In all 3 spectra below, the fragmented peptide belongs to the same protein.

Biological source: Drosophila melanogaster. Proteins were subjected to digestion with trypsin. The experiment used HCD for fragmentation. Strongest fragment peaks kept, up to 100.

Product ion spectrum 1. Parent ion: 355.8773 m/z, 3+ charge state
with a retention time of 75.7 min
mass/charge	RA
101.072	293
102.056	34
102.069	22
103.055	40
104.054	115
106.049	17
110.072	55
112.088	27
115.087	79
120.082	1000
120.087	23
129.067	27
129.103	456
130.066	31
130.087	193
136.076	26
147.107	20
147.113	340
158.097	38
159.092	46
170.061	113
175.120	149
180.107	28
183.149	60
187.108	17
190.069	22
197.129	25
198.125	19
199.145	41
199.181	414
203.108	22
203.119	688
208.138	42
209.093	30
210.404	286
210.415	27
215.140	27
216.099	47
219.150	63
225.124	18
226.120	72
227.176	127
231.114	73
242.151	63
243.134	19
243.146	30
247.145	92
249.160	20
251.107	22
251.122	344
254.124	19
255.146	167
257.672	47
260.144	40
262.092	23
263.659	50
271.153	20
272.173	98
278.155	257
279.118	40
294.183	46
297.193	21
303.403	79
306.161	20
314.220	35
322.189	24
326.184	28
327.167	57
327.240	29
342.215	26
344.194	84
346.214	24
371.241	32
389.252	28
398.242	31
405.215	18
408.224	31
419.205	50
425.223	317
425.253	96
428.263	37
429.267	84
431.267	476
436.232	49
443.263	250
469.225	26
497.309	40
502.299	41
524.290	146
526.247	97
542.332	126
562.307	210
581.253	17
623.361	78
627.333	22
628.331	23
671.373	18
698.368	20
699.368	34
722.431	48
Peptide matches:
1. TNKVVVFMK: near certain, 99%
Interpreted peaks: 120.082 imm. F; 129.103 y1-H2O+; 147.113 y1+; 425.223 y3+; 278.155 y2+; 443.263 b4+; 130.087 y1-NH3+; 524.290 y4+; 542.332 b5+; 104.054 imm. M; 425.253 b4-H2O+; 344.194 b3+; 623.361 y5+; 327.167 b3-NH3+; 722.431 y6+; 216.099 b2+; 260.144 y2-H2O+; 327.240 int(KVV); 326.184 b3-H2O+; 342.215 int(NKV); 346.214 int(VVF)

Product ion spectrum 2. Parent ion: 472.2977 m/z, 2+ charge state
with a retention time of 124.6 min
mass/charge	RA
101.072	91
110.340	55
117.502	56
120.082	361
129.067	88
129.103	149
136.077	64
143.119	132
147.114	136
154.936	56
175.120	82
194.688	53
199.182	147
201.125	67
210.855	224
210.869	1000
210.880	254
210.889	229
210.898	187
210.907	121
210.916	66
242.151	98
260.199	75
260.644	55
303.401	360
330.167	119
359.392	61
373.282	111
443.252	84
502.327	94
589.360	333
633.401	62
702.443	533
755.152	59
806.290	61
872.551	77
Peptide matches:
1. AGIISELLK: near certain, 99%
Interpreted peaks: 702.443 y6+; 589.360 y5+; 129.103 y1-H2O+; 147.114 y1+; 330.167 int(ISE); 373.282 y3+; 242.151 b3+; 502.327 y4+; 101.072 a2+; 129.067 b2+; 443.252 int(IISE); 872.551 y8+; 260.199 y2+

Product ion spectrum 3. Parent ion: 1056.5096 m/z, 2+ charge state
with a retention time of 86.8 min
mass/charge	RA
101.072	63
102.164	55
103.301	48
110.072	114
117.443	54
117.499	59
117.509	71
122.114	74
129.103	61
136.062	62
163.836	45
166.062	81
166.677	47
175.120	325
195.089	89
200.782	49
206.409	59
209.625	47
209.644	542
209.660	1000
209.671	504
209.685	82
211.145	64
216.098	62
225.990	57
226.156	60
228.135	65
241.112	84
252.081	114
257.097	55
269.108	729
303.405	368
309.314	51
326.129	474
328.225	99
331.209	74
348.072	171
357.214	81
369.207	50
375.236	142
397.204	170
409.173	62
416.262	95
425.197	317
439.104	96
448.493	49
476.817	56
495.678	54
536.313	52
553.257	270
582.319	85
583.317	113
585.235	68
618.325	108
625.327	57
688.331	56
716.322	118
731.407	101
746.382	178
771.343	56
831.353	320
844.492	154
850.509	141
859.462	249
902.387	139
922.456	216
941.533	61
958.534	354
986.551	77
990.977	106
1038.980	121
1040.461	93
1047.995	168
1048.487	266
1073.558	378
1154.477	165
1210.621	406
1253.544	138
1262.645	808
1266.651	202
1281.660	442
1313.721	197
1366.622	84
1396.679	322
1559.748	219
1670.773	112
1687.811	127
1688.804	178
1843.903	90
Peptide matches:
1. MHGVQYDAHDVLQNESLR: near certain, 99%
Interpreted peaks: 269.108 b2+; 326.129 b3+; 1281.660 y11+; 1210.621 y10+; 1073.558 y9+; 958.534 y8+; 175.120 y1+; 1396.679 y12+; 831.353 b7+; 425.197 b4+; 553.257 b5+; 859.462 y7+; 1559.748 y13+; 922.456 y16++; 746.382 y6+; 1688.804 y14+ isotope; 397.204 a4+; 1047.995 precursor-NH3++; 1154.477 b10+; 375.236 y3+; 902.387 b8+; 1253.544 b11+; 1687.811 y14+; 716.322 b6+; 110.072 imm. H; 1670.773 y14-NH3+; 618.325 y5+; 990.977 y17++; 1843.903 y16+; 195.089 int(HG); 241.112 a2+; 1366.622 b12+; 228.135 int(VQ); 101.072 imm. Q; 688.331 a6+

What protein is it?
Glutaredoxin-related protein 5, mitochondrial (Grx5, Q8SXQ5).

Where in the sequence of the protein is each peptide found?
TNKVVVFMK (50-58), MHGVQYDAHDVLQNESLR (78-95), AGIISELLK (139-147).

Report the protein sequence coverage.
They cover 23% of the protein, 36 of its 159 residues.